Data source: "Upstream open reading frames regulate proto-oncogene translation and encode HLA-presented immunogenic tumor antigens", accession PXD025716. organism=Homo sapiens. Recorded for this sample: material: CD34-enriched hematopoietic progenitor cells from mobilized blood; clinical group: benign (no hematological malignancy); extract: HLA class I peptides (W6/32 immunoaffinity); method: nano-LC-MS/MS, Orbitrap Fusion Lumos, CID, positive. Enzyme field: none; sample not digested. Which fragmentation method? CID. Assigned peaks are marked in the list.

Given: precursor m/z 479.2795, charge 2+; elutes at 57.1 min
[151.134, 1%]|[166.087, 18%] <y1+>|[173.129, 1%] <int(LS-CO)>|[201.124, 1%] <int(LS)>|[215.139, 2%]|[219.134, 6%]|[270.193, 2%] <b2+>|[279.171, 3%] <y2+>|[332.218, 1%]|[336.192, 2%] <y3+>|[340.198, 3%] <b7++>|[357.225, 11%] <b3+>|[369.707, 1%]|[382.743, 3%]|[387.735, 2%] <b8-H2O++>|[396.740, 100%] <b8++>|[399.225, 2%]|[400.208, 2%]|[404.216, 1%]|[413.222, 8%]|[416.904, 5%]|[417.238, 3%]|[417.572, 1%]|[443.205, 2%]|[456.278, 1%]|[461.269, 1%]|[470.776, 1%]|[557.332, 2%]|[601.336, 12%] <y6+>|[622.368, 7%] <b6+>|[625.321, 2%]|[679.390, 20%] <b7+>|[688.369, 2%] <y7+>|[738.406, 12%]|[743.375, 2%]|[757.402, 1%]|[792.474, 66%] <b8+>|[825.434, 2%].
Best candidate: RLSPPAGLF, secure
Mods: none
Elemental formula: C45H72N12O11
Share of listed intensity explained: 80%
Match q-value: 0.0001
Species: Homo sapiens
Neutral mass: 956.544 Da